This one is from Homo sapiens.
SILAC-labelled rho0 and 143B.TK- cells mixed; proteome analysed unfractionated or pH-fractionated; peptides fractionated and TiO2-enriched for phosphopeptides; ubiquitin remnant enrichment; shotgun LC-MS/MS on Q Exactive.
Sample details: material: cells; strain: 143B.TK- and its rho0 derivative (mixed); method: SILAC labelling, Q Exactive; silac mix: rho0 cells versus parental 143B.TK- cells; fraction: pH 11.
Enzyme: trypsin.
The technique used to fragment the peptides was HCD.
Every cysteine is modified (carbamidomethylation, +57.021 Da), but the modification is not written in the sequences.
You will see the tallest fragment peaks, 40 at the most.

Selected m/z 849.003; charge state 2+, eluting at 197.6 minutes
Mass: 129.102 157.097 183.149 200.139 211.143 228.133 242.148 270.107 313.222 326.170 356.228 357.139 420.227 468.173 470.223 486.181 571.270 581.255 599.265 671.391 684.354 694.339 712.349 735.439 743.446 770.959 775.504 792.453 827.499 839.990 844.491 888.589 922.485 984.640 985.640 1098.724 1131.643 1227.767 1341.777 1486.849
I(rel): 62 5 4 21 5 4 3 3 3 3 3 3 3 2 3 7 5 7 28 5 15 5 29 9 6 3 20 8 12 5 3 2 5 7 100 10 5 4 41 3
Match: (+43.01)-LAKPLSSLTPLIMAAK - 90%
Modifications: carbamylation on the N-terminus; Monoisotopic mass: 1695.9957 Da; Matched intensity: 37%; Protein's organism: Homo sapiens
Marked peaks: [(420.227, "y4"), (743.446, "y7"), (844.491, "y8"), (1131.643, "y11"), (1341.777, "y13"), (671.391, "y13²⁺"), (735.439, "y14²⁺"), (770.959, "y15²⁺"), (157.097, "b1"), (228.133, "b2"), (356.228, "b3"), (129.102, "a1"), (200.139, "a2"), (839.990, "precursor-H2O²⁺")]